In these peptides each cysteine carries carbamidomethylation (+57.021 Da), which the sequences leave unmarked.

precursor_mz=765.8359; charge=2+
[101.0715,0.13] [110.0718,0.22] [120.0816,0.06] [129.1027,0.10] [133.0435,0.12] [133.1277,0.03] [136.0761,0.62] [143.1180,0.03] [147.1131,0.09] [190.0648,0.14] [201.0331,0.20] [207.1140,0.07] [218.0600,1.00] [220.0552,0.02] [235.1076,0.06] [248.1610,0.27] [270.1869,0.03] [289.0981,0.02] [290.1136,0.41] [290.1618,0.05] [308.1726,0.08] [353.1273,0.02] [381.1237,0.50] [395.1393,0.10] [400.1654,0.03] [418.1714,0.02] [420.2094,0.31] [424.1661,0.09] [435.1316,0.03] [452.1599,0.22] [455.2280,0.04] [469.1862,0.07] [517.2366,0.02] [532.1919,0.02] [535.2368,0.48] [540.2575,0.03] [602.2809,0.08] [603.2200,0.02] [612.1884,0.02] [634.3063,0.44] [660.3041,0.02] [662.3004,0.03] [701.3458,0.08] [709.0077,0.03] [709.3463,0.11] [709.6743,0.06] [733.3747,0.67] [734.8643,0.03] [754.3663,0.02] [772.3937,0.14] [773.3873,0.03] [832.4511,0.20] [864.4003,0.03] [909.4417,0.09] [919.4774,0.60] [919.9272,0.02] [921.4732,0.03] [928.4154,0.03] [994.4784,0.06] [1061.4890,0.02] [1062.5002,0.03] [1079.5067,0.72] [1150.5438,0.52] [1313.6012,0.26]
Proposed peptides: {"GCYACSVVVDGDTK": "firm, 99%"}
Chemical formula: C62H99N17O24S2
Theoretical neutral mass: 1529.6490 Da
Explained intensity: 76%
Protein: Phosphatidylinositol 3-kinase regulatory subunit beta (PIK3R2, O00459)
Taxon: Homo sapiens
Measured neutral mass: 1529.657 Da
Residues whose order the peaks leave open: G1-C2, G11-D12
Labelled peaks: 129.10 [y1-H2O], 133.04 [immonium C(cam)], 136.08 [immonium Y], 147.11 [y1], 190.06 [a2], 207.11 [int. YA-CO], 218.06 [b2], 235.11 [int. YA], 248.16 [y2], 353.13 [a3], 381.12 [b3], 395.14 [int. CYA], 420.21 [y4], 424.17 [a4], 452.16 [b4], 535.24 [y5], 540.26 [y10²⁺], 612.19 [b5], 634.31 [y6], 733.37 [y7], 832.45 [y8], 919.48 [y9], 1061.49 [y10-H2O], 1062.50 [y10-H2O 13C], 1079.51 [y10], 1150.54 [y11], 1313.60 [y12]

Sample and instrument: Sample species: Homo sapiens. Conditions of this sample: extract: whole proteome; method: triplex SILAC (light/medium/heavy), basic reversed-phase fractionation, Q Exactive; silac mix: light DMSO, medium lenalidomide 1 uM, heavy lenalidomide 10 uM; fraction: 12. Cleavage enzyme: trypsin. Method used for fragmentation: HCD.